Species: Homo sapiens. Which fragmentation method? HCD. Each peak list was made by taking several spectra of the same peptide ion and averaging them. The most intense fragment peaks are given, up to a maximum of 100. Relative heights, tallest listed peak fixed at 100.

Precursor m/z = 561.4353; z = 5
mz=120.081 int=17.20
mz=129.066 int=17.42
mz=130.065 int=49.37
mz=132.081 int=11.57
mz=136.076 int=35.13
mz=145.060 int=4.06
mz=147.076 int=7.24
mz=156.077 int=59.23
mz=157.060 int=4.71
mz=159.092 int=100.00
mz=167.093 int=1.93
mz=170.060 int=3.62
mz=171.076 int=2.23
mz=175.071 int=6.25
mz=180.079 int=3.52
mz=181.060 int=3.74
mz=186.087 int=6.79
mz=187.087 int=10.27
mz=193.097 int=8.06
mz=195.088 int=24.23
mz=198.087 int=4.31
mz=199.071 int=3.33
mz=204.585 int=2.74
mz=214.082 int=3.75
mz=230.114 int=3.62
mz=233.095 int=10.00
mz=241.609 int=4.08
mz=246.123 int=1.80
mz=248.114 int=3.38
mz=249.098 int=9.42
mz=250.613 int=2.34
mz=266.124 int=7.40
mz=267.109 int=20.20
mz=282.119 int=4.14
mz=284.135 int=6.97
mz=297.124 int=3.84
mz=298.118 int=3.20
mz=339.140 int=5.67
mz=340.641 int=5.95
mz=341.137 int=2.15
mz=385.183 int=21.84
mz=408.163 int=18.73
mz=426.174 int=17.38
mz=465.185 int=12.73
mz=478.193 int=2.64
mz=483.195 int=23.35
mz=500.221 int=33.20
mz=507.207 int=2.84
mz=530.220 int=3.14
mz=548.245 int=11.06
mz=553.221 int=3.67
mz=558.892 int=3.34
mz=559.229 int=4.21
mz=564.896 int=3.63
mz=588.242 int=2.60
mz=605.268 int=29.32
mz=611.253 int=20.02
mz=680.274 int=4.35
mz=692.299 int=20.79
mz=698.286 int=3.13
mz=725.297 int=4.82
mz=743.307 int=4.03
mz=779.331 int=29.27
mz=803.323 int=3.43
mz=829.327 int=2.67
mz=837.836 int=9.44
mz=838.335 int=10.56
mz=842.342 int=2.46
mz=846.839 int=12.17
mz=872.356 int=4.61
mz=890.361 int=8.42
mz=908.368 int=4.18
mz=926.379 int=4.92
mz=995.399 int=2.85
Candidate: HGSGSGQSSGFGHHESSSWQSSGYTQH (confident)
Modified residues: none; Protein match: Hornerin (HRNR, Q86YZ3); Species: Homo sapiens; Order taken from the database: H1-G2, S9-G10, F11-E15, S16-Q20
Peak labels:
* 156.077 = y1
* 284.135 = y2
* 385.183 = y3
* 193.097 = y3²⁺
* 548.245 = y4
* 605.268 = y5
* 692.299 = y6
* 779.331 = y7
* 195.088 = b2
* 282.119 = b3
* 339.140 = b4
* 426.174 = b5
* 483.195 = b6
* 611.253 = b7
* 698.286 = b8
* 842.342 = b10
* 725.297 = b15²⁺
* 266.124 = y2-H2O
* 267.109 = y2-NH3
* 588.242 = y5-NH3
* 890.361 = y8-NH3
* 408.163 = b5-H2O
* 204.585 = b5-H2O²⁺
* 465.185 = b6-H2O
* 233.095 = b6-H2O²⁺
* 297.124 = b7-H2O²⁺
* 680.274 = b8-H2O
* 340.641 = b8-H2O²⁺
* 341.137 = b8-NH3²⁺
* 803.323 = b17-H2O²⁺
* 846.839 = b18-H2O²⁺
* 167.093 = a2
* 145.060 = int GS
* 147.076 = int SS-CO
* 157.060 = int SS-H2O
* 175.071 = int SS
* 186.087 = int GQ
* 230.114 = int TQ
* 120.081 = immonium F
* 136.076 = immonium Y
* 159.092 = immonium W